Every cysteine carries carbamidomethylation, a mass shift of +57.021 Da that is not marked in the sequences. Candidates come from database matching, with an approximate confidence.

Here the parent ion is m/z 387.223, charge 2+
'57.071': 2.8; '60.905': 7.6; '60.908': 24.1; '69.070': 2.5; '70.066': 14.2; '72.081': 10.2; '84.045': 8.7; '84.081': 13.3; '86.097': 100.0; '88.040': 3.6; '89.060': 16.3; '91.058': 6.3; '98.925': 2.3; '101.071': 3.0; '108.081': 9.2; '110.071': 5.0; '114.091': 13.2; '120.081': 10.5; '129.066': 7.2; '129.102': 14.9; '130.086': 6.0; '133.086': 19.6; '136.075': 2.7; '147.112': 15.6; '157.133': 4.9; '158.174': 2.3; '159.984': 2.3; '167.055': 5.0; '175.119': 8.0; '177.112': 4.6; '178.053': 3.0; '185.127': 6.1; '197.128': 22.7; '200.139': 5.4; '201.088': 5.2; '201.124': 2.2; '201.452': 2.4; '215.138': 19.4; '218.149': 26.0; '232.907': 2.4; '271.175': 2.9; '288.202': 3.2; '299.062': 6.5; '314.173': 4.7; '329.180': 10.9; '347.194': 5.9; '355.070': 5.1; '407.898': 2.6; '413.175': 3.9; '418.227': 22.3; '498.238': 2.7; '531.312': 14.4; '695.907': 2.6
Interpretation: EILAEAK
Probability correct: 90%
Chemical formula: C34H60N8O12 | Calculated mass: 772.4331 Da | Matched intensity: 53% | Cleavages seen: 5 of 6
What each peak is:
y1	147.11
y2	218.15
y3	347.19
y4	418.23
y5	531.31
y1-18	129.10
y1-17	130.09
y2-18	200.14
y2-17	201.12
y3-18	329.18
a2	215.14
int(LA-28)	157.13
int(LA)	185.13
int(AE)	201.09
imm. E-18	84.05
imm. K-17	84.08
imm. L/I	86.10

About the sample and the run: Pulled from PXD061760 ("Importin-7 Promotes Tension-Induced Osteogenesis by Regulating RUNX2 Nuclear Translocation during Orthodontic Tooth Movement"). Origin (species): Rattus norvegicus. Sample details: material: bone marrow mesenchymal stem cells (lysate); pull-down: anti-IPO7 antibody; extract: immunoprecipitate. Protein cleavage by trypsin. Analysis was carried out on Q Exactive. Multiply charged fragments may be listed at their singly charged m/z, since the data were charge-deconvoluted.